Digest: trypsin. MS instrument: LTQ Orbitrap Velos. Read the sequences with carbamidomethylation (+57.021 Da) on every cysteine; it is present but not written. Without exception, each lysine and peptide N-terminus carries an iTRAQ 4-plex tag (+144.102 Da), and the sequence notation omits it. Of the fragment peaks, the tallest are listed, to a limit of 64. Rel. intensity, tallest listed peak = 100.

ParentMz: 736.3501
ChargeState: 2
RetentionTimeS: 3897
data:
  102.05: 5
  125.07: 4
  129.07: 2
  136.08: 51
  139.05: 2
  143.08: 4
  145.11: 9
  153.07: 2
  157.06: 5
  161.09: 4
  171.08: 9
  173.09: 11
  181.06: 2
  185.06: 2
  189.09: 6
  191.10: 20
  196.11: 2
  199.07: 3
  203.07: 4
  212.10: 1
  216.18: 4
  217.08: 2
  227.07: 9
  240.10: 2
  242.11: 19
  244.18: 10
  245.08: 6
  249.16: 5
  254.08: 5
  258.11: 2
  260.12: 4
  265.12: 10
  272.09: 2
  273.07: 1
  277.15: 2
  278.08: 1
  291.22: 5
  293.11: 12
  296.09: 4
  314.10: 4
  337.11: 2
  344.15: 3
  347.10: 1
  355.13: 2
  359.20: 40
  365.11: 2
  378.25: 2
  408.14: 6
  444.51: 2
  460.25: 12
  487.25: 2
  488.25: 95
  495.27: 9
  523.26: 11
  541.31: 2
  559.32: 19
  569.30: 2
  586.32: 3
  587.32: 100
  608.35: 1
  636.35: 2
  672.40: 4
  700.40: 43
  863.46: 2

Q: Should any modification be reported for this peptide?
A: No, nothing to report.

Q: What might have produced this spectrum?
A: VDEVLYEDSSTA (confidence 99%)

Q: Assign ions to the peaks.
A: 102.05 -> E immonium | 136.08 -> Y immonium | 145.11 -> cleaved tag | 161.09 -> internal ST-CO | 171.08 -> internal ST-H2O | 173.09 -> y2-H2O | 185.06 -> internal DS-H2O | 189.09 -> internal ST | 191.10 -> y2 | 203.07 -> internal DS | 216.18 -> a1 | 217.08 -> internal DE-CO | 227.07 -> internal DE-H2O | 244.18 -> b1 | 245.08 -> internal DE | 249.16 -> internal LY-CO | 260.12 -> y3-H2O | 265.12 -> internal YE-CO | 277.15 -> internal LY | 293.11 -> internal YE | 344.15 -> internal DEV | 359.20 -> b2 | 408.14 -> internal YED | 460.25 -> a3 | 488.25 -> b3 | 559.32 -> a4 | 569.30 -> b4-H2O | 587.32 -> b4 | 672.40 -> a5 | 700.40 -> b5 | 863.46 -> b6

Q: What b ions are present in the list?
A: b1, b2, b3, b4, b5 and b6.